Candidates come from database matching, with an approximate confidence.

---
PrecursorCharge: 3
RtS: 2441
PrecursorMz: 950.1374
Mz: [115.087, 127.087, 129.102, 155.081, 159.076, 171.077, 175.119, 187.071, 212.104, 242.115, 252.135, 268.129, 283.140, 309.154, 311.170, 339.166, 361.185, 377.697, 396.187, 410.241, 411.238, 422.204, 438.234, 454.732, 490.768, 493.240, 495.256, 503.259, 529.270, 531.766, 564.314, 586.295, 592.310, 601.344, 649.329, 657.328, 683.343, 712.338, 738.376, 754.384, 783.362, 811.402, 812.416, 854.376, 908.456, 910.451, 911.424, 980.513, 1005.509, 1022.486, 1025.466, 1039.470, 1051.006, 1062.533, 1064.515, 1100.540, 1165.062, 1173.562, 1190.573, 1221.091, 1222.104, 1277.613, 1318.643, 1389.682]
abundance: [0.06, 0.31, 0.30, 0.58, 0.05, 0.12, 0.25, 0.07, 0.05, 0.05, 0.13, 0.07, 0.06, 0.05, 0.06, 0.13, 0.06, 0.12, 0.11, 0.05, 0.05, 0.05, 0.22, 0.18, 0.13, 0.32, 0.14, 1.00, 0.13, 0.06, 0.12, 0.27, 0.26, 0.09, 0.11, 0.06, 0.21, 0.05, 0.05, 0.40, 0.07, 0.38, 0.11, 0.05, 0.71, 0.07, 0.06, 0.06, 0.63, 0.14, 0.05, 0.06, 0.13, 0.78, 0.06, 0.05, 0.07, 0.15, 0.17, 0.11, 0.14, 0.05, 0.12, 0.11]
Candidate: [+43.0058]-QGRDGKSGPPGAPGPPGTQGPPGAPGTPRR isolated at M+1 (prob. 0.25); or [+43.0058]-QGRDGKSGPPGAPGPPGTQ[+0.9840]GPPGAPGTPRR (prob. 0.25); or EGYVPSNFVARVESLEMERWFFR (prob. 0.10); or [+43.0058]-Q[+0.9840]GRDGKSGPPGAPGPPGTQGPPGAPGTPRR (prob. 0.10)
Peaks accounted for for the leading candidate:
  175.119 y1
  531.766 b11-H2O++

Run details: The material is from Homo sapiens. Experimental condition: material: primary fibroblasts; treatment: untreated control; extract: nuclear protein fraction; method: LC-MS/MS Q Exactive, data-dependent, label-free. Frag. method: HCD.